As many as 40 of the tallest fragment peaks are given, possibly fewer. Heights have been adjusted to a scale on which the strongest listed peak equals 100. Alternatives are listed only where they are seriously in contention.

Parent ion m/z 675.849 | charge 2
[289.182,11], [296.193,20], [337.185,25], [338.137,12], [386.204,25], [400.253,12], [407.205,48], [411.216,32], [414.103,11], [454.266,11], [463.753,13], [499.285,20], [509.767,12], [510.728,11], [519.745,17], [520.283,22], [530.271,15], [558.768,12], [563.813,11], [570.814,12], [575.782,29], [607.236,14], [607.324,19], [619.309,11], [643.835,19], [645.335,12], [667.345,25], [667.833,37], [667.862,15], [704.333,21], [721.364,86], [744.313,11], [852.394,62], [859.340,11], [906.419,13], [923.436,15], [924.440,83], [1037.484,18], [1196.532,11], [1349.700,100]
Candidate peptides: {"LSLNAMNSLMTR": 0.99}
Mods: none; Theoretical neutral mass: 1349.6795 Da; Intensity explained: 50%; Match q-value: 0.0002; Neutral mass: 1349.683 Da; Order taken from the database: M10-R12
Peaks accounted for: 721.364: y6, 852.394: y7, 407.205: y3, 411.216: b4-17, 575.782: y10^2, 386.204: internal SLNA, 667.345: p-17^2, 520.283: y4, 704.333: y6-17, 296.193: b3-18, 499.285: b5, 607.324: y5, 1037.484: y9, 923.436: y8, 906.419: y8-17, 510.728: y9-17^2, 619.309: y11^2

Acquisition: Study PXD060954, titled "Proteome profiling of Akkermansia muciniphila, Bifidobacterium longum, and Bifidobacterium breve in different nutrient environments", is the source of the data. The sample comes from Akkermansia muciniphila ATCC BAA-835. Experimental condition: strain: ATCC BAA-835; treatment: monoculture; medium: BHI base medium; material: cell pellet; time: 24 h. Enzyme: trypsin. The mass spectrometer was timsTOF Pro.